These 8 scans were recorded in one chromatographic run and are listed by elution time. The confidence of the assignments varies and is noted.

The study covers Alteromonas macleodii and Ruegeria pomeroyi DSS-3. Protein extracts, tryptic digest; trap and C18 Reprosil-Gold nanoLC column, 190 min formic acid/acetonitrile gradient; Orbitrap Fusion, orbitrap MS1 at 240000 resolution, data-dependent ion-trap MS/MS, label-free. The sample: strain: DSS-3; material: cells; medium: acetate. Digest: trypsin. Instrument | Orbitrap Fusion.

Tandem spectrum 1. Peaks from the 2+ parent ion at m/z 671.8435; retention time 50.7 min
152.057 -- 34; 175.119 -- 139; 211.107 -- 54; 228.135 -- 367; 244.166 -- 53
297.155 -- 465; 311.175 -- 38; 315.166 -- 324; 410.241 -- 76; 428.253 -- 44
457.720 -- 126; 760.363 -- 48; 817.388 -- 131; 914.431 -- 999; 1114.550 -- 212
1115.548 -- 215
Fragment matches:
- 175.119: y1 +R
- 760.363: y7
- 817.388: y8 +G
- 914.431: y9 +P
- 457.720: y9^2+
- 1114.550: y11 +SL
- 228.135: b2 +VQ
- 315.166: b3 +S
- 428.253: b4 +L
- 211.107: b2-NH3
- 297.155: b3-H2O
- 410.241: b4-H2O
- 1115.548: y11 M+1
Top hit: VQSLPGPTGESNR at M+1
Conf.: near certain
Mods: none | Bond coverage: 6 of 12 | Taxon: Ruegeria pomeroyi

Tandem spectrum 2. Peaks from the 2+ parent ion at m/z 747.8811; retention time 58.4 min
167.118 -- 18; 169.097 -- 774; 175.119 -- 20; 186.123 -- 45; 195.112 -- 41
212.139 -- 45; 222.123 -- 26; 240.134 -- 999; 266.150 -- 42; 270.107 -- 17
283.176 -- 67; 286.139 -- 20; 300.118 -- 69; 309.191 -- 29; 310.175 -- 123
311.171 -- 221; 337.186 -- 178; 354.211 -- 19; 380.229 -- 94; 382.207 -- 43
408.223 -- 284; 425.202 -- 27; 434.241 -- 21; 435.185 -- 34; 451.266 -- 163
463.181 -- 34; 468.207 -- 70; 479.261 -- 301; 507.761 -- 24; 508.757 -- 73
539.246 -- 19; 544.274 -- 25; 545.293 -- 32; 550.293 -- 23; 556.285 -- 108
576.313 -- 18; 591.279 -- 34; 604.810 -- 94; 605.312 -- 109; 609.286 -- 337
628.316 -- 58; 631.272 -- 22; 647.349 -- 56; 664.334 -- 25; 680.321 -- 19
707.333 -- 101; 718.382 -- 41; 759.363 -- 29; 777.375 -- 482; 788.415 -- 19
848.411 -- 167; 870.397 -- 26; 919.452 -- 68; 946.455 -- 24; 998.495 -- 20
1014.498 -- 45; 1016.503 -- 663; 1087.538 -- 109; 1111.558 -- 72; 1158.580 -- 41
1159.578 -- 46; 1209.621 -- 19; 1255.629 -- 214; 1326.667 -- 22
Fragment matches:
- 310.175: y2 +YK
- 425.202: y3 +D
- 609.286: y5 +PS
- 680.321: y6 +A
- 777.375: y7 +P
- 848.411: y8 +A
- 919.452: y9 +A
- 1016.503: y10 +P
- 508.757: y10^2+
- 1087.538: y11 +A
- 544.274: y11^2+
- 1158.580: y12 +A
- 1255.629: y13 +P
- 628.316: y13^2+
- 1326.667: y14 +A
- 169.097: b2 +PA
- 240.134: b3 +A
- 337.186: b4 +P
- 408.223: b5 +A
- 479.261: b6 +A
- 576.313: b7 +P
- 647.349: b8 +A
- 718.382: b9 +A
- 591.279: y5-H2O
- 759.363: y7-H2O
- 998.495: y10-H2O
- 222.123: b3-H2O
- 212.139: a3
- 309.191: a4
- 380.229: a5
- 451.266: a6
- 266.150: int(PAP)
- 300.118: int(PSD)
- 311.171: int(AAPA)
- 463.181: int(PSDY)
- 468.207: int(PAPSD)
- 631.272: int(PAPSDY)
- 1159.578: y12 M+1
Top hit: PAAPAAPAAPAPSDYK
Conf.: near certain
Mods: none | Bond coverage: 12 of 15 | Taxon: Ruegeria pomeroyi

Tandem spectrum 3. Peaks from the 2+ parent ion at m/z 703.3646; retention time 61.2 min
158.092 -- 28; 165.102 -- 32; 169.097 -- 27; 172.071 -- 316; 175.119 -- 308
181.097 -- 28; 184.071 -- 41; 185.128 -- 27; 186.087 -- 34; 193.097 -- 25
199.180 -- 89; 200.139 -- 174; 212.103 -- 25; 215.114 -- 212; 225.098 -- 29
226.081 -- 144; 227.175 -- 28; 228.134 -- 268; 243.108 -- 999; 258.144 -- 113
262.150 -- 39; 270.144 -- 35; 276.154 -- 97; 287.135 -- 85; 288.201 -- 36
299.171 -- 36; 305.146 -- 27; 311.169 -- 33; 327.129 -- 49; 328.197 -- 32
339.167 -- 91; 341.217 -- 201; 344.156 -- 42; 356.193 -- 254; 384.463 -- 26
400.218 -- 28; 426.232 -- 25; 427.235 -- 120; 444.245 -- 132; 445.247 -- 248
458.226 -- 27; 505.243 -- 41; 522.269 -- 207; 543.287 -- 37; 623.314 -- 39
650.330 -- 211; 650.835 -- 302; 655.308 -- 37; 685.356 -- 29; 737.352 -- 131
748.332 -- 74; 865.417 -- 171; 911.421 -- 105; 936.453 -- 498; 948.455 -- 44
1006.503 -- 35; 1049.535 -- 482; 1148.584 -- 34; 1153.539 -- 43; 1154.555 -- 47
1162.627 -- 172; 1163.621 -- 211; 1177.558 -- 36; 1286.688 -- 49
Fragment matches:
- 175.119: y1 +R
- 522.269: y4 +PSY
- 623.314: y5 +T
- 737.352: y6 +N
- 865.417: y7 +Q
- 936.453: y8 +A
- 1049.535: y9 +I
- 1162.627: y10 +I
- 172.071: b2 +NG
- 243.108: b3 +A
- 356.193: b4 +I
- 158.092: y1-NH3
- 505.243: y4-NH3
- 225.098: b3-H2O
- 226.081: b3-NH3
- 339.167: b4-NH3
- 215.114: a3
- 328.197: a4
- 185.128: int(AI)
- 199.180: int(II-CO)
- 227.175: int(II)
- 344.156: int(QNT)
- 1163.621: y10 M+1
Top hit: NGAIIAQNTPSYR at M+1
Conf.: near certain
Mods: none | Bond coverage: 9 of 12 | Taxon: Ruegeria pomeroyi

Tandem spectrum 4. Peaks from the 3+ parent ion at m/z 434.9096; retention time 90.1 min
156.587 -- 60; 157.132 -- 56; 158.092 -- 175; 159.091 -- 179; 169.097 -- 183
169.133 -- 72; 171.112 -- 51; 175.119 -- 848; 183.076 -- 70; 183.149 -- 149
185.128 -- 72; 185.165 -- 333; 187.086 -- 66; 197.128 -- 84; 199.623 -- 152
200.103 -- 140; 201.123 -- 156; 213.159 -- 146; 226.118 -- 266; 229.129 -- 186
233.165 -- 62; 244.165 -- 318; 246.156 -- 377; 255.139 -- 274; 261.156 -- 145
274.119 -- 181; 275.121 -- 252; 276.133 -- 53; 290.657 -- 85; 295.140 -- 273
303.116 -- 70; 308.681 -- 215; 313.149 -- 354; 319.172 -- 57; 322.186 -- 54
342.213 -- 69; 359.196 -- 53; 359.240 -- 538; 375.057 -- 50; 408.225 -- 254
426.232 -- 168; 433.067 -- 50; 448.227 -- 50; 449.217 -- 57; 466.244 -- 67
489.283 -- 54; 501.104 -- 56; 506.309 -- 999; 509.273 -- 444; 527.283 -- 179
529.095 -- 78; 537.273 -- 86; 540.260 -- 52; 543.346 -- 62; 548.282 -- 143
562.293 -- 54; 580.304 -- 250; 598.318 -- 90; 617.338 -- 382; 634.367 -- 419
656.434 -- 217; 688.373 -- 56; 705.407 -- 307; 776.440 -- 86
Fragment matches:
- 175.119: y1 +R
- 246.156: y2 +A
- 359.240: y3 +L
- 506.309: y4 +F
- 634.367: y5 +Q
- 705.407: y6 +A
- 776.440: y7 +A
- 169.097: b2 +PA
- 226.118: b3 +G
- 313.149: b4 +S
- 426.232: b5 +I
- 527.283: b6 +T
- 598.318: b7 +A
- 158.092: y1-NH3
- 229.129: y2-NH3
- 342.213: y3-NH3
- 489.283: y4-NH3
- 617.338: y5-NH3
- 688.373: y6-NH3
- 295.140: b4-H2O
- 408.225: b5-H2O
- 509.273: b6-H2O
- 580.304: b7-H2O
- 157.132: int(LA-CO)
- 185.128: int(LA)
- 200.103: int(AQ)
- 201.123: int(SI)
- 276.133: int(QF)
Top hit: PAGSITAAQFLAR
Conf.: near certain
Mods: none | Bond coverage: 11 of 12 | Taxon: Ruegeria pomeroyi

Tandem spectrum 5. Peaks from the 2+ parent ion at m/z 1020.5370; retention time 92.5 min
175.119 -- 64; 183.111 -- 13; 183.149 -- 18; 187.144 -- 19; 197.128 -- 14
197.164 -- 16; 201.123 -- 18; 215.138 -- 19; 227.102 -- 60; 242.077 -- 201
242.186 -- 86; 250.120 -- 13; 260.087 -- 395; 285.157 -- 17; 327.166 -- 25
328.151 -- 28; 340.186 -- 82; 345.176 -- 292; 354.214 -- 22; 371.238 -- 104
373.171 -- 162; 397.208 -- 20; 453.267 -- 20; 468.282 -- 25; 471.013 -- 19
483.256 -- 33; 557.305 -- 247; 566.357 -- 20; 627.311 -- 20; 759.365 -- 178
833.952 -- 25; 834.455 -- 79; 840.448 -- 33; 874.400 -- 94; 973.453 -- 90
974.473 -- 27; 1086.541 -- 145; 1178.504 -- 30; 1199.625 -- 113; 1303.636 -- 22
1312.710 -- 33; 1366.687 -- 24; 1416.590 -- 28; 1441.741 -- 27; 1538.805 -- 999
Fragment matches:
- 175.119: y1 +R
- 371.238: y3 +PV
- 557.305: y5 +GE
- 759.365: y7 +SD
- 973.453: y9 +VD
- 1086.541: y10 +L
- 1199.625: y11 +I
- 1312.710: y12 +I
- 1441.741: y13 +E
- 1538.805: y14 +P
- 833.952: y15^2+ +K
- 260.087: b3 +GSD
- 373.171: b4 +L
- 840.448: b8
- 354.214: y3-NH3
- 242.077: b3-H2O
- 483.256: b5-H2O
- 345.176: a4
- 197.128: int(PV)
- 227.102: int(PE)
- 242.186: int(LK)
- 340.186: int(PEI)
- 453.267: int(PEII)
- 468.282: int(LKPE)
- 566.357: int(PEIIL)
- 834.455: y15^2+ M+1
Top hit: GSDLKPEIILVDSDGEPVR at M+1
Conf.: near certain
Mods: none | Bond coverage: 12 of 18 | Taxon: Ruegeria pomeroyi

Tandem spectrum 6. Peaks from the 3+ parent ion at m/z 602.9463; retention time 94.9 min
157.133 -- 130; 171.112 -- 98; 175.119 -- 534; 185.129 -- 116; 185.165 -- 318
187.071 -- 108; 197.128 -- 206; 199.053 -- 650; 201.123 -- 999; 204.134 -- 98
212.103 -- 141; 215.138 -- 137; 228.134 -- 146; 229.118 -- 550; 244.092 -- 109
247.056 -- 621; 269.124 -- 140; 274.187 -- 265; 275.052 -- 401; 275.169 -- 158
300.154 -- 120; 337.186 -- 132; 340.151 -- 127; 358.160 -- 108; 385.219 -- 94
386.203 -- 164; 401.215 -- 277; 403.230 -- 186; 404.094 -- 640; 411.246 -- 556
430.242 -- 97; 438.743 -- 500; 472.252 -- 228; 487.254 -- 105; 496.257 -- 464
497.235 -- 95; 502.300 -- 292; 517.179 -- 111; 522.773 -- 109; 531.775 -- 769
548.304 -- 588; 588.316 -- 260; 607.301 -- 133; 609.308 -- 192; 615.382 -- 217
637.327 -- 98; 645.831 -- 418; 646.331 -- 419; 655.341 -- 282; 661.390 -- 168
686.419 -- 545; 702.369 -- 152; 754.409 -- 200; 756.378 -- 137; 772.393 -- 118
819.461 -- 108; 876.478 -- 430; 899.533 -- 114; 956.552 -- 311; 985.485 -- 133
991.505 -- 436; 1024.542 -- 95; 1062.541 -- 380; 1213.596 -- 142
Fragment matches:
- 175.119: y1 +R
- 274.187: y2 +V
- 411.246: y3 +H
- 548.304: y4 +H
- 661.390: y5 +L
- 819.461: y7 +GT
- 876.478: y8 +G
- 438.743: y8^2+
- 991.505: y9 +D
- 496.257: y9^2+
- 1062.541: y10 +A
- 531.775: y10^2+
- 588.316: y11^2+ +I
- 645.831: y12^2+ +D
- 702.369: y13^2+ +I
- 275.052: b2 +C[+39.9949]M
- 404.094: b3 +E
- 517.179: b4 +I
- 487.254: y9-H2O^2+
- 522.773: y10-H2O^2+
- 247.056: a2
- 157.133: int(IA-CO)
- 185.129: int(IA)
- 187.071: int(AD)
- 197.128: int(TL-H2O)
- 201.123: int(ID-CO)
- 215.138: int(TL)
- 229.118: int(ID)
- 244.092: int(ADG)
- 300.154: int(DIA)
- 340.151: int(EID-H2O)
- 358.160: int(EID)
- 646.331: y12^2+ M+1
Top hit: C[+39.9949]MEIDIADGGTLHHVR
Conf.: likely

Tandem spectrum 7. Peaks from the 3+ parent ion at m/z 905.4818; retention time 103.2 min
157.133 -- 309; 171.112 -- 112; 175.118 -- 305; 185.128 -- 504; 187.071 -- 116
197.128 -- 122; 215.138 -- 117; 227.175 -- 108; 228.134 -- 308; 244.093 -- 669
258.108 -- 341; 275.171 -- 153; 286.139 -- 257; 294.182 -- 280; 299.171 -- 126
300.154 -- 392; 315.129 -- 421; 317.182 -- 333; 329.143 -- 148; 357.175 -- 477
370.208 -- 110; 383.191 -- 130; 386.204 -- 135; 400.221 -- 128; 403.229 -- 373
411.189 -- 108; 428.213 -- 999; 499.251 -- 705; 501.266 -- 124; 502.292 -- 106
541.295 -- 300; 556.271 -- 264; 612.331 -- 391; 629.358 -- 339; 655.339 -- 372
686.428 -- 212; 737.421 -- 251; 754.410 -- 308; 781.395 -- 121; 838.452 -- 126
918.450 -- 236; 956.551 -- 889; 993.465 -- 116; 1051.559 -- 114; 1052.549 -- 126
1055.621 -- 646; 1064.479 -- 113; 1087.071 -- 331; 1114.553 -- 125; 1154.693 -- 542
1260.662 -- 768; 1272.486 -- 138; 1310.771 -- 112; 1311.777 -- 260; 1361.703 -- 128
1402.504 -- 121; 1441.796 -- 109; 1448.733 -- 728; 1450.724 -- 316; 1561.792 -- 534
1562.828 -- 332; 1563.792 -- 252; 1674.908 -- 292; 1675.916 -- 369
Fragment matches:
- 629.358: y7
- 1260.662: y12
- 1361.703: y13 +T
- 1448.733: y14 +S
- 1561.792: y15 +I
- 1674.908: y16 +I
- 1051.559: y21^2+
- 1087.071: y22^2+ +A
- 185.128: b2 +LA
- 300.154: b3 +D
- 428.213: b4 +Q
- 541.295: b5 +I
- 612.331: b6 +A
- 754.410: b8 +AA
- 411.189: b4-NH3
- 157.133: a2
- 400.221: a4
- 258.108: int(AAD)
- 286.139: int(DAV)
- 315.129: int(ADQ)
- 329.143: int(AAAD)
- 357.175: int(DQI)
- 370.208: int(KGPS)
- 1675.916: y16 M+1
Top hit: LADQIAAADAVIISTPEYNKGPSGALK at M+1
Conf.: very likely
Mods: none | Bond coverage: 12 of 26 | Taxon: Ruegeria pomeroyi

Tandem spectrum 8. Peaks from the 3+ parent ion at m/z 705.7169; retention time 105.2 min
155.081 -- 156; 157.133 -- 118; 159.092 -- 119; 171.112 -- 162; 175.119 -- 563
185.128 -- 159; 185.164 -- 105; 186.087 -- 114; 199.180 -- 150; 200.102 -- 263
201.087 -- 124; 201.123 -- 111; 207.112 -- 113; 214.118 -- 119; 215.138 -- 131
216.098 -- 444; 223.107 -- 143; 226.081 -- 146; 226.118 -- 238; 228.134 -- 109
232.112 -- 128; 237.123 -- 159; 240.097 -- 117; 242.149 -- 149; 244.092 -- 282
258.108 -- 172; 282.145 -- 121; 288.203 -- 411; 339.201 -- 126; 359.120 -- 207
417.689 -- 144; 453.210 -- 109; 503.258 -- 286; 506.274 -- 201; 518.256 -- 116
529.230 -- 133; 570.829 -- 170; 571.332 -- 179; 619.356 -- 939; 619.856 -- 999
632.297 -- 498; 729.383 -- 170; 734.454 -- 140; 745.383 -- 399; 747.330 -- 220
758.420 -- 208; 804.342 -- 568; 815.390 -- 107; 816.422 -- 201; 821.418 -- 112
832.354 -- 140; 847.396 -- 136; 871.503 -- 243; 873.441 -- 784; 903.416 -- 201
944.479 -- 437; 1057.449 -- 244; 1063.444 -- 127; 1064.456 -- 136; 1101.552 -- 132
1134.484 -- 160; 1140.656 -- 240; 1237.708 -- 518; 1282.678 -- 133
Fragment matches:
- 175.119: y1 +R
- 288.203: y2 +L
- 734.454: y6
- 1140.656: y10
- 570.829: y10^2+
- 1237.708: y11 +P
- 619.356: y11^2+
- 632.297: b6-H2O
- 747.330: b7-NH3
- 223.107: a2
- 571.332: y10^2+ M+1
- 619.856: y11^2+ M+1
Top hit: YSQGLTNLPPTAHIGYLLR at M+1
Conf.: very likely
Mods: none | Bond coverage: 5 of 18 | Taxon: Ruegeria pomeroyi